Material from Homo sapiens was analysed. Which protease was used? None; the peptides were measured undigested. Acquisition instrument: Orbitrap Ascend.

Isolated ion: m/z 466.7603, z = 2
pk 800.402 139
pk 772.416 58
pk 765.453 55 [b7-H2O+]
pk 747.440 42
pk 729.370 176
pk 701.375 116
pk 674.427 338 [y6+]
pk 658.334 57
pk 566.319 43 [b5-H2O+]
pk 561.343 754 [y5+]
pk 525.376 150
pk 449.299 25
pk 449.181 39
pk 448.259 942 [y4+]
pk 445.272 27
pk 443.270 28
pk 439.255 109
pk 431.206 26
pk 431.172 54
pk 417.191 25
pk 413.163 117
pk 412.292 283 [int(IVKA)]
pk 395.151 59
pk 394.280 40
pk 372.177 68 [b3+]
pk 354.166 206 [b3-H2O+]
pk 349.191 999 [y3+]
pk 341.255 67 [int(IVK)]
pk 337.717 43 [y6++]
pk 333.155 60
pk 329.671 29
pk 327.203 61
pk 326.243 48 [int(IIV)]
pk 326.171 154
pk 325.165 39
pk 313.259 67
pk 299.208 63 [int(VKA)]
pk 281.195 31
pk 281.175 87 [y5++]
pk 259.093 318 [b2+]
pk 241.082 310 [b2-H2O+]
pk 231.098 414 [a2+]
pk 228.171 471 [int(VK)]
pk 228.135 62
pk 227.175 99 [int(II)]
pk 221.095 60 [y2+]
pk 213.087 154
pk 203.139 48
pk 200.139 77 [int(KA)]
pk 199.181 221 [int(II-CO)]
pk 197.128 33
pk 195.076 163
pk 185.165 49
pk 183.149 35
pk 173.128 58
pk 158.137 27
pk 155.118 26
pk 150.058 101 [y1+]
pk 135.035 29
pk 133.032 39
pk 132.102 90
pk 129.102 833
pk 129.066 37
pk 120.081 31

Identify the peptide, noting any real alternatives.
EEIIVKAM [firm]

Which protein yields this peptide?
Vacuolar fusion protein CCZ1 homolog (CCZ1, P86791), residues 427 to 434.

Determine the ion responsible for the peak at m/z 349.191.
Peak at m/z 349.191, assigned y3+: the last 3 residues (KAM), charge 1+.

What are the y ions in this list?
y1, y2, y3, y4, y5 and y6.

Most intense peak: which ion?
The peak at m/z 349.191 comes from y3+, that is, the last 3 residues (KAM), charge 1+.